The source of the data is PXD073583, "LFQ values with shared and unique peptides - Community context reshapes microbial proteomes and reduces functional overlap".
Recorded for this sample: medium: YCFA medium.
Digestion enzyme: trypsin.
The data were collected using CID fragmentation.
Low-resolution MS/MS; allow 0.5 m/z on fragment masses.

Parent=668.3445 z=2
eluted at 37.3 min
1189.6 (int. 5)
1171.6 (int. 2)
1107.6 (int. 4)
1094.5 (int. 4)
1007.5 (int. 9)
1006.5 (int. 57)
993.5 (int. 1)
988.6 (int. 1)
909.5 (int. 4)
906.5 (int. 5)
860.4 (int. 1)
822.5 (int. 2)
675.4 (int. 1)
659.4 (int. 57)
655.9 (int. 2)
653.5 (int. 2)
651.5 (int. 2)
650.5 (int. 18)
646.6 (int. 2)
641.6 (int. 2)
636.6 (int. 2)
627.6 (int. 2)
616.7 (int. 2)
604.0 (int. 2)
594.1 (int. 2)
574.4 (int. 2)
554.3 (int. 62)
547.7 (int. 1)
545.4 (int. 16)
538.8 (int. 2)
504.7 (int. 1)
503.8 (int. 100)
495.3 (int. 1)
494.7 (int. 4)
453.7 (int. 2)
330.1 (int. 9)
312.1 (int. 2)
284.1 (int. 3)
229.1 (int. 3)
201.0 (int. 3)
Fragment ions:
y5: 574.4
y7 +M[+15.9949]T: 822.5
y8 +S: 909.5
y9 +P: 1006.5
y9++: 503.8
y10 +T: 1107.6
y10++: 554.3
b3 +DLT: 330.1
b11: 1189.6
y9-H2O++: 494.7
y10-H2O++: 545.4
b3-H2O: 312.1
b11-H2O: 1171.6
a2: 201.0
prec-H2O++: 659.4
y9 M+1: 1007.5
ID: DLTPSM[+15.9949]TSQIVK (0.99)
Mods: oxidation on M6
Theoretical neutral mass: 1334.6752 Da
Source protein: Phosphoenolpyruvate-protein phosphotransferase (SAMN02745229_00590, A0A1M5TQV7)
Measured neutral mass: 1334.674 Da